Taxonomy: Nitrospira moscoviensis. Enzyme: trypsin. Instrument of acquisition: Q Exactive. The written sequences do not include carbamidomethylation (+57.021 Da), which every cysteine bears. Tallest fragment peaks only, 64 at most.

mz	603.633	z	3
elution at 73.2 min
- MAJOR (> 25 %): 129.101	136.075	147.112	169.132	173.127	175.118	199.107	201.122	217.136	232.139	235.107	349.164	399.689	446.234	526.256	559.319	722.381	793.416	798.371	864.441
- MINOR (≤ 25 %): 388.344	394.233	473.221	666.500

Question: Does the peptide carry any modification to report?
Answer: None to report.

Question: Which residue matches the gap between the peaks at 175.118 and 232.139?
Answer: The two peaks differ by 57.021; this matches glycine (G), residue mass 57.021.

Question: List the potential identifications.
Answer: TPDRAEQFAAYLVDGR
Reliability: secure

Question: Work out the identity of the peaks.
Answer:
136.08,Y immonium
175.12,y1
199.11,b2
232.14,y2
235.11,internal AY
399.69,b7++
446.23,y4
473.22,b8++
559.32,y5
722.38,y6
793.42,y7
798.37,b7

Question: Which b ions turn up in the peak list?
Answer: b2, b7 and b8.

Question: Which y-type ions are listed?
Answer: y1, y2, y4, y5, y6 and y7.